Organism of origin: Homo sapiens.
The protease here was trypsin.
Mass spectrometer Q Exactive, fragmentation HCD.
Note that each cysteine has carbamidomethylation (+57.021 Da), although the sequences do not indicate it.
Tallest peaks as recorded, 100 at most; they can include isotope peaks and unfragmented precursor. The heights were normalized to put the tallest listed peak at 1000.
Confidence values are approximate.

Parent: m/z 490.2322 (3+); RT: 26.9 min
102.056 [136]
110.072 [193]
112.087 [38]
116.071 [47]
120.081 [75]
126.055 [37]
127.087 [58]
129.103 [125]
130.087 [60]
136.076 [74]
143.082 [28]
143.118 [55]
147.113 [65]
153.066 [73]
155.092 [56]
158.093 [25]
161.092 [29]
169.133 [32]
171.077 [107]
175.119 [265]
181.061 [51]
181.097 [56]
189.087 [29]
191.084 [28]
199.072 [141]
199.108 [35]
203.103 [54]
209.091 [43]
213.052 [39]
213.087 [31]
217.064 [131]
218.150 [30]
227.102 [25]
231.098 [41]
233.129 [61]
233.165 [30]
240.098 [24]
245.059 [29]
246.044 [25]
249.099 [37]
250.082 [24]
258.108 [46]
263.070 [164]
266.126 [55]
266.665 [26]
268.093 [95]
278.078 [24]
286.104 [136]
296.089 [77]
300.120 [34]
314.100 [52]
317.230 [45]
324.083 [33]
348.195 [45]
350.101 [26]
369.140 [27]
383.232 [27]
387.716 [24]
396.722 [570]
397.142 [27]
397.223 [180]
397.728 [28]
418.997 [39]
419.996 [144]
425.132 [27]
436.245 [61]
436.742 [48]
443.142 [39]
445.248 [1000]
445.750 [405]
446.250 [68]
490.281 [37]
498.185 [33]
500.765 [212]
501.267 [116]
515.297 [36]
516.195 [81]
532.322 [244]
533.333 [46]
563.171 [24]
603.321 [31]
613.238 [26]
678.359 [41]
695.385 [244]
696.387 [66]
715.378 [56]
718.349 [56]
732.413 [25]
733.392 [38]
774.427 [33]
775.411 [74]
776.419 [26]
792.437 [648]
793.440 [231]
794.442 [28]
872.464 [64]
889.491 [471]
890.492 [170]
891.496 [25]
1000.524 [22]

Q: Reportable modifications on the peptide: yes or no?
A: Yes, as follows: oxidation on M1 and methylation on K11.

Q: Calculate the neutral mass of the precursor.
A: That works out to 1467.675 Da: (m/z − 1.00728) × 3.

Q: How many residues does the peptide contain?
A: The peptide has 12 residues.

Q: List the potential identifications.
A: M(ox)DSTEPPYSQK(me)R
Confidence: probable, 90%

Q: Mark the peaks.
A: 102.056 -> E immonium, 112.087 -> R-NH3 immonium, 136.076 -> Y immonium, 158.093 -> y1-NH3, 161.092 -> int ST-CO, 171.077 -> int ST-H2O, 175.119 -> y1, 189.087 -> int ST, 199.072 -> b2-CH4SO, 199.108 -> int EP-CO, 203.103 -> int TE-CO, 209.091 -> int EP-H2O, 213.087 -> int TE-H2O, 227.102 -> int EP, 231.098 -> int TE, 245.059 -> b2-H2O, 263.070 -> b2, 266.665 -> y4 2+, 286.104 -> b3-CH4SO, 317.230 -> y2, 348.195 -> y5 2+, 350.101 -> b3, 387.716 -> y6-H2O 2+, 396.722 -> y6 2+, 397.223 -> y6 2+ 13C, 397.728 -> y6 2+ 13C2, 436.245 -> y7-H2O 2+, 445.248 -> y7 2+, 445.750 -> y7 2+ 13C, 446.250 -> y7 2+ 13C2, 500.765 -> y8-H2O 2+, 501.267 -> y8-H2O 2+ 13C, 515.297 -> y4-NH3, 516.195 -> b5-CH4SO, 532.322 -> y4, 678.359 -> y5-NH3, 695.385 -> y5, 696.387 -> y5 13C, 715.378 -> int PPYSQK(me), 774.427 -> y6-H2O, 775.411 -> y6-NH3, 776.419 -> y6-NH3 13C, 792.437 -> y6, 793.440 -> y6 13C, 794.442 -> y6 13C2, 872.464 -> y7-NH3, 889.491 -> y7, 890.492 -> y7 13C, 891.496 -> y7 13C2, 1000.524 -> y8-H2O

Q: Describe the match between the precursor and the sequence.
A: The theoretical m/z is 490.2294, which gives an error of +5.7 ppm.

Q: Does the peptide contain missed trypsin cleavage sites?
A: None were missed.

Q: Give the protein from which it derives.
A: Elongation factor 1-alpha 1 (EEF1A1, P68104), residues 155 to 166; the same sequence is also encoded elsewhere (other genes: 1).